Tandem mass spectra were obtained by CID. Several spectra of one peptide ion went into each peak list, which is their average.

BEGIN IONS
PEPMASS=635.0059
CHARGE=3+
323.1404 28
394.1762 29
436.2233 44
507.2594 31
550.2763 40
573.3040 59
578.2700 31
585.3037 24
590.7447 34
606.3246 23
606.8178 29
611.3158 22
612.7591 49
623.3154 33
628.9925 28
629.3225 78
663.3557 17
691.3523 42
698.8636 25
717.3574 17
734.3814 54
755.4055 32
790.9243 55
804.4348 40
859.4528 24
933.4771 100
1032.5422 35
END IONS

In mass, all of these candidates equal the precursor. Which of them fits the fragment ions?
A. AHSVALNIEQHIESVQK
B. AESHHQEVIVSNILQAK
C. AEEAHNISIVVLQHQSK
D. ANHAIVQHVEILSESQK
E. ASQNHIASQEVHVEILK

(D)
Per candidate, the matched b and y ions number 1 for A, 0 for B, 0 for C, 19 for D and 0 for E.

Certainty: 99%
Identified fragments: 323.1404 = b3 | 394.1762 = b4 | 436.2233 = b8 2+ | 507.2594 = b5 | 550.2763 = b10 2+ | 573.3040 = y15 3+ | 578.2700 = y5 | 585.3037 = y10 2+ | 606.3246 = b6 | 606.8178 = b11 2+ | 611.3158 = y16 3+ | 628.9925 = precursor-H2O 3+ | 629.3225 = precursor-NH3 3+ | 663.3557 = b12 2+ | 691.3523 = y6 | 698.8636 = y12 2+ | 717.3574 = b7-NH3 | 734.3814 = b7 | 755.4055 = y13 2+ | 790.9243 = y14 2+ | 804.4348 = y7 | 859.4528 = y15 2+ | 933.4771 = y8 | 1032.5422 = y9